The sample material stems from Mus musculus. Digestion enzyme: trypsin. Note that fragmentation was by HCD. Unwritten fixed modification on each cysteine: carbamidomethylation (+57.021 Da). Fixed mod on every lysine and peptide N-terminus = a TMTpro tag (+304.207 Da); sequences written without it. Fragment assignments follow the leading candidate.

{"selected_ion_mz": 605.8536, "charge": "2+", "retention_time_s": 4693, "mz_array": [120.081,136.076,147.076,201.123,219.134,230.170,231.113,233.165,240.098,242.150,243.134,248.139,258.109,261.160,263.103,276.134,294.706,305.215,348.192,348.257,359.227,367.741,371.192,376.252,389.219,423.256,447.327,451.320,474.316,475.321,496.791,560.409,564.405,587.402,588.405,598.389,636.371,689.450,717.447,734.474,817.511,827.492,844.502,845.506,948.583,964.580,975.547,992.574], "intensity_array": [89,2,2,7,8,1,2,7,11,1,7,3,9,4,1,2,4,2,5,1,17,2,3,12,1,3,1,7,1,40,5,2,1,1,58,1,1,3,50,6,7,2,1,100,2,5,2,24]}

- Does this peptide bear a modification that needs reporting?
  Nope.

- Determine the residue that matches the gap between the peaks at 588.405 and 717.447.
  Measured gap 129.042 versus residue mass 129.043: a match to glutamate (E).

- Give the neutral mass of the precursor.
  Neutral mass: 1209.693 Da; formula: (m/z − 1.00728) × 2.

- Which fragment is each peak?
  219.134 → y2
376.252 → b1
475.321 → b2
588.405 → b3
717.447 → b4
845.506 → b5
992.574 → b6
201.123 → y2-H2O
348.192 → y3-H2O
827.492 → b5-H2O
975.547 → b6-NH3
348.257 → a1
447.327 → a2
560.409 → a3
689.450 → a4
817.511 → a5
964.580 → a6
233.165 → internal-FL-CO
240.098 → internal-EQ-H2O
243.134 → internal-LE
248.139 → internal-QF-CO
258.109 → internal-EQ
261.160 → internal-FL
276.134 → internal-QF
371.192 → internal-LEQ
389.219 → internal-QFL
120.081 → imm. F
305.215 → cleaved tag

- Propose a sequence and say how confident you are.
  AVLEQFLS
Conf.: firm
Alternatives: none found

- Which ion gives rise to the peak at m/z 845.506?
  You are looking at b5 at m/z 845.506, which corresponds to the first 5 residues (AVLEQ), charge 1+.

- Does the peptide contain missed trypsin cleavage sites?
  Zero.

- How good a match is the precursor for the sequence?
  m/z calculated: 605.8538. Resulting error: -0.3 ppm.